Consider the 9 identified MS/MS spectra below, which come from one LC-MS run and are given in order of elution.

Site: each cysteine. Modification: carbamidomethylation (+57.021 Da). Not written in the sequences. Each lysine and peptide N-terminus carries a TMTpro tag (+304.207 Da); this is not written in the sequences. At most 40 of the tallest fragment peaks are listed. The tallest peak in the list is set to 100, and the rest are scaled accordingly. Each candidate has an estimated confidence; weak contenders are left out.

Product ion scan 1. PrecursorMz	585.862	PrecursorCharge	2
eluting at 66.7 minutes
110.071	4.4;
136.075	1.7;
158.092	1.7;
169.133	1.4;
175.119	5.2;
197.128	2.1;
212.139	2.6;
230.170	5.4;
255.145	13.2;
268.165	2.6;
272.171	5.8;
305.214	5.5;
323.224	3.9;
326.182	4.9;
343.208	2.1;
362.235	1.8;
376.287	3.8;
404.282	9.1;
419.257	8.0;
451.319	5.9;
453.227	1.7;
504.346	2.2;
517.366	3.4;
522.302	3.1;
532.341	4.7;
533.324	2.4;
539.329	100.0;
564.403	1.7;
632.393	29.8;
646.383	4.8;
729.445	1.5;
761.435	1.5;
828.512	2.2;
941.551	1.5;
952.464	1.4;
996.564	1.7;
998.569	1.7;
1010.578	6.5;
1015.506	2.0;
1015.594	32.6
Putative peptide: VIDPVAPR (confidence 99%)
Assignments: y5 = 539.329 | b3 = 632.393 | y2-NH3 = 255.145 | b1 = 404.282 | y2 = 272.171 | cleaved tag = 305.214 | y1 = 175.119 | y3-NH3 = 326.182 | a1 = 376.287 | b2 = 517.366 | y5-NH3 = 522.302 | internal PVA = 268.165 | b5 = 828.512 | y3 = 343.208 | internal PV = 197.128 | y1-NH3 = 158.092 | b4 = 729.445 | internal PV-CO = 169.133

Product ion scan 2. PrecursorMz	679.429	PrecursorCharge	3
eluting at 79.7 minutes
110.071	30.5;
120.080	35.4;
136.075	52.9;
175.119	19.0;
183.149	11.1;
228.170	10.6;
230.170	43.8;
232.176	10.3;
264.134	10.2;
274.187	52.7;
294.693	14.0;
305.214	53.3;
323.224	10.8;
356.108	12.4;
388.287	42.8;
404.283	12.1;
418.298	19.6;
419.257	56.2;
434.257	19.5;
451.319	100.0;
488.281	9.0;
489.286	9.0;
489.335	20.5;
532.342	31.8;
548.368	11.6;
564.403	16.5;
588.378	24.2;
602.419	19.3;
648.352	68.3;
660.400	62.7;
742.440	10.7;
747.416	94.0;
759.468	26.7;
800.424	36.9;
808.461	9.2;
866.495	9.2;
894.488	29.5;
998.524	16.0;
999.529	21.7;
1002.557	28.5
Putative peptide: LAIKPYYQK (confidence 99%)
Assignments: y1 = 451.319 | cleaved tag = 305.214 | Y immonium = 136.075 | y5 = 1002.557 | b2 = 489.335 | b1 = 418.298 | b3 = 602.419 | y3 = 742.440
Likely interfering peptide: EVDVFVSM[+15.9949]GYHK [z=3] - y2 = 588.378 | b3 = 648.352 | b4 = 747.416 | y4 = 808.461 | b5 = 894.488

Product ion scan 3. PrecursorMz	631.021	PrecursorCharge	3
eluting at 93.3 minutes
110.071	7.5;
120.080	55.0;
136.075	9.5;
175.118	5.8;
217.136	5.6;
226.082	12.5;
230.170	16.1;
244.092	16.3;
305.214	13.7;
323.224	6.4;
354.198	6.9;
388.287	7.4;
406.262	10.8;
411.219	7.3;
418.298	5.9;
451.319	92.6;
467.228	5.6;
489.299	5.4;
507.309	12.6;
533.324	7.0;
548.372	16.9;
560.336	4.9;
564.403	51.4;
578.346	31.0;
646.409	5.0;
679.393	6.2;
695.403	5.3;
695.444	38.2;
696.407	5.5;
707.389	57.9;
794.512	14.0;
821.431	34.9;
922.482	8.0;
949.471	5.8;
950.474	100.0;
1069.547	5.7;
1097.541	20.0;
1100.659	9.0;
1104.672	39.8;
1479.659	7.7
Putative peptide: TTAENEFVMLK (confidence 99%)
Assignments: b6 = 950.474 | y1 = 451.319 | b4 = 707.389 | F immonium = 120.080 | y2 = 564.403 | y3 = 695.444 | b5 = 821.431 | b3 = 578.346 | b7 = 1097.541 | internal EN = 244.092 | y4 = 794.512 | cleaved tag = 305.214 | b2 = 507.309 | internal EN-H2O = 226.082 | b1 = 406.262 | a6 = 922.482 | a4 = 679.393 | a7 = 1069.547 | b2-H2O = 489.299 | b3-H2O = 560.336

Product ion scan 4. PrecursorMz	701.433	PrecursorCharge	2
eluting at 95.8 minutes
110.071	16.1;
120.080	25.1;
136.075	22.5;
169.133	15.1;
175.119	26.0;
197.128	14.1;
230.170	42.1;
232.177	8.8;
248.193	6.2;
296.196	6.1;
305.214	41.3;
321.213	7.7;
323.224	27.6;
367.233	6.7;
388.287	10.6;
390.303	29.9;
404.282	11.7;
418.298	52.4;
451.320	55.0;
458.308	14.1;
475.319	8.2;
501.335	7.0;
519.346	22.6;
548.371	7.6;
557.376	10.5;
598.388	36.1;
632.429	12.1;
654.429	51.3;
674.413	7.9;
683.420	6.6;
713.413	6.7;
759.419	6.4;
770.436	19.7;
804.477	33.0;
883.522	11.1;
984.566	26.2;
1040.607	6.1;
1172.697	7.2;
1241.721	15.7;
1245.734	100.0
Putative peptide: ITLGDFK (confidence 99%)
Assignments: y1 = 451.320 | b1 = 418.298 | cleaved tag = 305.214 | y2 = 598.388 | b5 = 804.477 | a1 = 390.303 | y6 = 984.566 | F immonium = 120.080 | b2 = 519.346 | y4 = 770.436 | b3 = 632.429 | y5 = 883.522 | b2-H2O = 501.335 | y3 = 713.413

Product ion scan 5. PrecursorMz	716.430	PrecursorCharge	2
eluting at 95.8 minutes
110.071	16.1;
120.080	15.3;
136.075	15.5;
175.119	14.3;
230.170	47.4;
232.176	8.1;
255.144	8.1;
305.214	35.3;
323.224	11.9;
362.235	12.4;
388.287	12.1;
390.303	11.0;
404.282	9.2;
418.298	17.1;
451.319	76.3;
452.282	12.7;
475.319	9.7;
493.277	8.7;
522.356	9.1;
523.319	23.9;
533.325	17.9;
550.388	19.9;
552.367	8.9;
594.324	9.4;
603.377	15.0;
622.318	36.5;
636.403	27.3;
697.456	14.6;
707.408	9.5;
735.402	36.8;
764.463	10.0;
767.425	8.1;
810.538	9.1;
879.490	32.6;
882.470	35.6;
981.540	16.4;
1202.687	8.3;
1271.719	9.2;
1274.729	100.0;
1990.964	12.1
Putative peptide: GMELFVK (confidence 99%)
Assignments: y1 = 451.319 | b4 = 735.402 | b3 = 622.318 | b5 = 882.470 | cleaved tag = 305.214 | y2 = 550.388 | b6 = 981.540 | F immonium = 120.080 | y3 = 697.456 | b1 = 362.235 | a4 = 707.408 | a3 = 594.324 | y4 = 810.538 | b2 = 493.277

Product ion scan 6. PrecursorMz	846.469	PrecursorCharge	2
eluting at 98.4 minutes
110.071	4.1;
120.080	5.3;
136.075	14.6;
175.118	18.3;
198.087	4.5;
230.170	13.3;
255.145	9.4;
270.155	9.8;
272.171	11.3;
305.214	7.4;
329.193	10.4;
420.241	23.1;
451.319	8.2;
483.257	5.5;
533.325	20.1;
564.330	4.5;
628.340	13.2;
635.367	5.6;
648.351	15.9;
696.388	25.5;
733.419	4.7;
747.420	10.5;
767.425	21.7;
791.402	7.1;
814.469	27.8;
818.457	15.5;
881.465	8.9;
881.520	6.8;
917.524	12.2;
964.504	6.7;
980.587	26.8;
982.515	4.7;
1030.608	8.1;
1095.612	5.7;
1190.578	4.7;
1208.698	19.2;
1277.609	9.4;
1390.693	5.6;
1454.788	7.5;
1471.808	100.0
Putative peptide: DLDVAVLVGSM[+15.9949]PR (confidence 99%)
Assignments: precursor-CH4SO++ = 814.469 | y10-CH4SO = 980.587 | b1 = 420.241 | b2 = 533.325 | y12-CH4SO = 1208.698 | y1 = 175.118 | b3 = 648.351 | b5 = 818.457 | y12-NH3++ = 628.340 | b6 = 917.524 | y2 = 272.171 | b4 = 747.420 | y2-NH3 = 255.145 | b7 = 1030.608 | cleaved tag = 305.214 | y9-CH4SO = 881.520 | y11-CH4SO = 1095.612

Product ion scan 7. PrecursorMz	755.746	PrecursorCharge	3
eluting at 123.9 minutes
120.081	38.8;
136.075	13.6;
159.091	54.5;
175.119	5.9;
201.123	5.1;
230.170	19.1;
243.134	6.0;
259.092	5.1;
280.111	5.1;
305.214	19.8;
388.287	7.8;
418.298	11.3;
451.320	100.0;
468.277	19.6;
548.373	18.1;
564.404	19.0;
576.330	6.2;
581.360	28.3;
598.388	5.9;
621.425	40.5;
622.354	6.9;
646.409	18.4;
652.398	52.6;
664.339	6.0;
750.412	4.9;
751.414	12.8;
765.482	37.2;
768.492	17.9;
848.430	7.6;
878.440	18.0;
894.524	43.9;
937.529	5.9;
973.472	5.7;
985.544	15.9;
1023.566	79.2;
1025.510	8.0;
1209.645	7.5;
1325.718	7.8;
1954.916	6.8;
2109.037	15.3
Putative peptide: YIALEEWAGCFGIK (confidence 99%)
Assignments: y1 = 451.320 | b6 = 1023.566 | W immonium = 159.091 | b3 = 652.398 | b5 = 894.524 | y3 = 621.425 | F immonium = 120.081 | b4 = 765.482 | b2 = 581.360 | cleaved tag = 305.214 | b1 = 468.277 | y2 = 564.404 | y4 = 768.492 | y6 = 985.544 | Y immonium = 136.075 | b7 = 1209.645 | internal LE = 243.134 | internal EE = 259.092

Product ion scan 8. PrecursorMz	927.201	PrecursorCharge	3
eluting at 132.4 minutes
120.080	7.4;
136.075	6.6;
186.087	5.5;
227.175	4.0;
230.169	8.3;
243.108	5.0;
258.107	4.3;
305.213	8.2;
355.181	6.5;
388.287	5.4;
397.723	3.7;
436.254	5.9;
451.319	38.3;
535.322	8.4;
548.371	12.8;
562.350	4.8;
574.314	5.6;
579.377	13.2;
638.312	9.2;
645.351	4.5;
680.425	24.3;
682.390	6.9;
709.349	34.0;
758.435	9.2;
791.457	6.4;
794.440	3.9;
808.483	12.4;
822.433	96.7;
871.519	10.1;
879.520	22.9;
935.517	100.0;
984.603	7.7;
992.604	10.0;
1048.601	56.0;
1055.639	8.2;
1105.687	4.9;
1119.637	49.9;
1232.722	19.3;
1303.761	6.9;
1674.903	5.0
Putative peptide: M[+15.9949]ADAIILAIAGGQELLAQTQK (confidence 99%)
Assignments: b6 = 935.517 | b5 = 822.433 | b7 = 1048.601 | b8 = 1119.637 | y1 = 451.319 | b4 = 709.349 | y3 = 680.425 | y5 = 879.520 | b9 = 1232.722 | y2 = 579.377 | y4 = 808.483 | b6-CH4SO = 871.519 | y6 = 992.604 | b3 = 638.312 | b5-CH4SO = 758.435 | cleaved tag = 305.213 | b8-CH4SO = 1055.639 | b7-CH4SO = 984.603 | b10 = 1303.761 | y4-NH3 = 791.457 | b3-CH4SO = 574.314 | internal GQ = 186.087 | internal GGQ = 243.108 | b14 = 1674.903 | y7 = 1105.687 | y2-NH3 = 562.350 | b4-CH4SO = 645.351 | internal QE = 258.107 | internal II = 227.175 | a5 = 794.440

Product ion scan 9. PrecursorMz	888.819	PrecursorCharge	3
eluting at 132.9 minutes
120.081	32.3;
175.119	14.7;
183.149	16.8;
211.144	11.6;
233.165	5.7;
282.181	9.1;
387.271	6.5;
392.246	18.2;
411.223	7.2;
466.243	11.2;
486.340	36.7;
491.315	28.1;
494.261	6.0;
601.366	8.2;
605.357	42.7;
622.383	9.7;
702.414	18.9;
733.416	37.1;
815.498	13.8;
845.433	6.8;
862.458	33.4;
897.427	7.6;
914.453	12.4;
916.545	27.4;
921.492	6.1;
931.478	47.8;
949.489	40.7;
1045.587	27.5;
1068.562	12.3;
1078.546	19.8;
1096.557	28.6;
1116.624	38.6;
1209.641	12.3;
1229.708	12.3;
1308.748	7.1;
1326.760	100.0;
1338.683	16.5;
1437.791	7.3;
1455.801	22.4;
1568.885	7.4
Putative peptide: SVNQESFIEPLAETITDVLVR (confidence 99%)
Assignments: y12 = 1326.760 | b6-H2O = 931.478 | b3 = 605.357 | b6 = 949.489 | y10 = 1116.624 | b4 = 733.416 | y4 = 486.340 | b5 = 862.458 | F immonium = 120.081 | b7 = 1096.557 | b2 = 491.315 | y9 = 1045.587 | y8 = 916.545 | y13 = 1455.801 | b7-H2O = 1078.546 | y6 = 702.414 | b1 = 392.246 | internal PL-CO = 183.149 | b9 = 1338.683 | y1 = 175.119 | y7 = 815.498 | y11 = 1229.708 | a7 = 1068.562 | b8 = 1209.641 | internal PL = 211.144 | internal PLA = 282.181 | y5 = 601.366 | y14 = 1568.885 | y13-H2O = 1437.791 | internal EPLA = 411.223 | y12-H2O = 1308.748 | b5-NH3 = 845.433 | y3 = 387.271 | a6 = 921.492

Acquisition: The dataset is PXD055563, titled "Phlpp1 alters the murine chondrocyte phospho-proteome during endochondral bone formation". Sample organism: Mus musculus. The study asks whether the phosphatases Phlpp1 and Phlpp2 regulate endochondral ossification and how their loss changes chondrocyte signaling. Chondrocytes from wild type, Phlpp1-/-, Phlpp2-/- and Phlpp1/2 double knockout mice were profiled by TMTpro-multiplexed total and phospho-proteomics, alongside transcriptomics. Recorded for this sample: material: chondrocytes; extract: total protein (unenriched); fraction: 04. The peptides come from proteins digested with trypsin. The instrument used was Orbitrap Fusion Lumos.